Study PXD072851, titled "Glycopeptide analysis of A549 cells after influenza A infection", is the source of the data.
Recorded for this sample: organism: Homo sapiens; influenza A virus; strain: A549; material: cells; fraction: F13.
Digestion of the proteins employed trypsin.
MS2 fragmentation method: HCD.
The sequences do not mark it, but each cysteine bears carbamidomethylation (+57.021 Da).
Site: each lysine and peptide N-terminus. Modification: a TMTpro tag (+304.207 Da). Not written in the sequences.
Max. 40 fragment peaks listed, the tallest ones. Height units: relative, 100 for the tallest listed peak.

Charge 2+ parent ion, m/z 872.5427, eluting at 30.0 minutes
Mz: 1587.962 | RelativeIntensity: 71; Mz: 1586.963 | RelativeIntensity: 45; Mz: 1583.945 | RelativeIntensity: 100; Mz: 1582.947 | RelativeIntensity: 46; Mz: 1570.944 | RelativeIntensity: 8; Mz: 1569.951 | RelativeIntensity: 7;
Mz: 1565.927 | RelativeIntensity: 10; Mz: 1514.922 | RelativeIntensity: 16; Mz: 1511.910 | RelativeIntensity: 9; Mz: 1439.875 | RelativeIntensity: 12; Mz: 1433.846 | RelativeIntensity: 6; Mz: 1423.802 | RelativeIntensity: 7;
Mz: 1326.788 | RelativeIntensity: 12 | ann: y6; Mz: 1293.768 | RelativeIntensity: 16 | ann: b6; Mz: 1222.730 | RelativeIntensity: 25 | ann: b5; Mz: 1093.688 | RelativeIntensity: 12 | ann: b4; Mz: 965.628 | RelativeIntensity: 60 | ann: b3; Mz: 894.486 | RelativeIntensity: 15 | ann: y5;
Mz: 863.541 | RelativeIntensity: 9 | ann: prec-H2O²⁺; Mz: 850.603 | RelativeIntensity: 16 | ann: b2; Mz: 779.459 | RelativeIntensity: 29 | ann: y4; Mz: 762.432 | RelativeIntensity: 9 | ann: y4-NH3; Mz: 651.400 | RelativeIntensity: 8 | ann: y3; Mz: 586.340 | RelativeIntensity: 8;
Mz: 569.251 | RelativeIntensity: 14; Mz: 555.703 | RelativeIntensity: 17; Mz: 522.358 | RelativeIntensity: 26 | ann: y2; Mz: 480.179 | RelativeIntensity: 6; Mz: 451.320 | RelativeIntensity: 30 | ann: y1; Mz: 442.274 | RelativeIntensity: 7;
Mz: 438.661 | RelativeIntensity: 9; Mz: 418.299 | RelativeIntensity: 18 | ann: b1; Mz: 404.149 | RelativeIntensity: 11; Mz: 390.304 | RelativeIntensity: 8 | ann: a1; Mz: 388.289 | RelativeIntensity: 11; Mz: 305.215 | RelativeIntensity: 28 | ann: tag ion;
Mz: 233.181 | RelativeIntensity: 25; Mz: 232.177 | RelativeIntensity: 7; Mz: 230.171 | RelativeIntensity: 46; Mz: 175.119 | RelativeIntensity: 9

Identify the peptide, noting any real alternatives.
LKDQEAK
ID confidence: 99%

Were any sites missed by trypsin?
1 (after K2).